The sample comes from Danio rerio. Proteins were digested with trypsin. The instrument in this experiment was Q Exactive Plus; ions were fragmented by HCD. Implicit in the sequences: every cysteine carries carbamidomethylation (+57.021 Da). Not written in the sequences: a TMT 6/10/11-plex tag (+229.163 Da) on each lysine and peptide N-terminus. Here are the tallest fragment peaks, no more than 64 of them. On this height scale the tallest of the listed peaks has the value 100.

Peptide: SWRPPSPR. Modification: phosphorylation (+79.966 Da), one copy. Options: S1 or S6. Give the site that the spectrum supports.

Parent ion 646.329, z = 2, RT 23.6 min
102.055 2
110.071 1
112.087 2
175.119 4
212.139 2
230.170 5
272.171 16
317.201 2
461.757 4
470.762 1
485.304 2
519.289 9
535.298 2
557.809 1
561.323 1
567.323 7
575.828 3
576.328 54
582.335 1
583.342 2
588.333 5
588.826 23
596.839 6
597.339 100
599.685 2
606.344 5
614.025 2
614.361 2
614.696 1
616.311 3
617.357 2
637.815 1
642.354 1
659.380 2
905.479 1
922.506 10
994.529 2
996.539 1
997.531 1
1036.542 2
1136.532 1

With the modification at S6, the peptide reads SWRPPS[Phospho]PR. Judged by b1 at 317.201 and b3 at 659.380, the fit is to S6 and not to S1.

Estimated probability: 99%
Assignments:
imm R-NH3	112.087
y1	175.119
tag ion	230.170
y2	272.171
b1	317.201
b6-H3PO4(2+)	461.757
y5-H3PO4	535.298
precursor-H3PO4(2+)	597.339
precursor-NH3(2+)	637.815
b3-NH3	642.354
b3	659.380
b6-H3PO4	922.506